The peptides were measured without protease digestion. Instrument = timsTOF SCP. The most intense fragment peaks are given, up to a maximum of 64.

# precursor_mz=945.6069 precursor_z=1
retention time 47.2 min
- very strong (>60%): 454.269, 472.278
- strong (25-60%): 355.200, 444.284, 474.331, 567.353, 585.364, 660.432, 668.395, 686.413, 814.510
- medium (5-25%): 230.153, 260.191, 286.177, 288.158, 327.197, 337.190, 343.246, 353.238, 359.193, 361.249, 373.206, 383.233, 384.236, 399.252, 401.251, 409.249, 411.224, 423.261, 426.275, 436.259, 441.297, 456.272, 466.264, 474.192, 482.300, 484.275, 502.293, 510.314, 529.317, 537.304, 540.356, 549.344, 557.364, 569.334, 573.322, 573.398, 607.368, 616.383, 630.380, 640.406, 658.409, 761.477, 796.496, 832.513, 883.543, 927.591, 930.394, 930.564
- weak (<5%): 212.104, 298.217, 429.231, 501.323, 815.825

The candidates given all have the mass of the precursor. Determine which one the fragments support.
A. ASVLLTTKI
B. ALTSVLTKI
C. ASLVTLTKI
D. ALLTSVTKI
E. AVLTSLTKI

B, that is, ALTSVLTKI.

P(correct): 0.99
Peak labels:
230.153,internal-TK
286.177,b_3
288.158,internal-TSV
355.200,b_4-18
361.249,y_3
373.206,b_4
444.284,a_5
454.269,b_5-18
472.278,b_5
474.331,y_4
557.364,a_6
567.353,b_6-18
573.398,y_5
585.364,b_6
658.409,a_7
660.432,y_6
668.395,b_7-18
686.413,b_7
761.477,y_7
796.496,b_8-18
814.510,b_8
927.591,precursor-18